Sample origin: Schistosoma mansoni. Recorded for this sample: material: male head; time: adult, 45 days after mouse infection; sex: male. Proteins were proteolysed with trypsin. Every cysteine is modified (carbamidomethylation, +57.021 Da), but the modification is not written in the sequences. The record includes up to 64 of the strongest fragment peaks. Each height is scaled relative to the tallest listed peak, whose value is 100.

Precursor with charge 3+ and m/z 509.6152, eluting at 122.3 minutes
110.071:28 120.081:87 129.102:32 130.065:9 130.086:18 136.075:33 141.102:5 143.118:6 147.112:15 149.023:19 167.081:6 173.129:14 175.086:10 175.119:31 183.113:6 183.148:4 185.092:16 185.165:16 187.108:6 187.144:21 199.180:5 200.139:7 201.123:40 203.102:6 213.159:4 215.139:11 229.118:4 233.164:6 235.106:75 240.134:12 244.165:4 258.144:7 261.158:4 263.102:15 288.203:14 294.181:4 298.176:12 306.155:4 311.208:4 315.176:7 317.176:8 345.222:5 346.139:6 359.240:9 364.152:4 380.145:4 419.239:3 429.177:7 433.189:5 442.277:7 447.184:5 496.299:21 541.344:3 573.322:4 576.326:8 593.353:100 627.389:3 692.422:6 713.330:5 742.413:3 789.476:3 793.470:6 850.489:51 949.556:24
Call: DFTTLVGTVPHAIR 99%
Share of listed intensity explained: 71%
Backbone bonds with an ion: 11 of 13
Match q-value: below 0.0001
Taxon: Schistosoma mansoni
Order not shown by the fragments: D1-F2, T4-L5
Fragment matches:
110.071 28 imm. H
120.081 87 imm. F
129.102 32 ?
130.065 9 ?
130.086 18 ?
136.075 33 ?
141.102 5 ?
143.118 6 ?
147.112 15 ?
149.023 19 ?
167.081 6 ?
173.129 14 int. TV-CO
175.086 10 ?
175.119 31 y1
183.113 6 int. TV-H2O
183.148 4 ?
185.092 16 int. TT-H2O
185.165 16 int. LV-CO
187.108 6 ?
187.144 21 int. TL-CO
199.180 5 ?
200.139 7 ?
201.123 40 int. TV
203.102 6 int. TT
213.159 4 int. LV
215.139 11 int. TL
229.118 4 ?
233.164 6 ?
235.106 75 a2
240.134 12 int. VGT-H2O
244.165 4 ?
258.144 7 int. VGT
261.158 4 ?
263.102 15 b2
288.203 14 y2
294.181 4 ?
298.176 12 int. TVP
306.155 4 int. PHA
311.208 4 ?
315.176 7 ?
317.176 8 ?
345.222 5 ?
346.139 6 b3-H2O
359.240 9 y3
364.152 4 b3
380.145 4 ?
419.239 3 int. PHAI
429.177 7 ?
433.189 5 ?
442.277 7 ?
447.184 5 b4-H2O
496.299 21 y4
541.344 3 ?
573.322 4 ?
576.326 8 y5-NH3
593.353 100 y5
627.389 3 ?
692.422 6 y6
713.330 5 ?
742.413 3 ?
789.476 3 ?
793.470 6 y7
850.489 51 y8
949.556 24 y9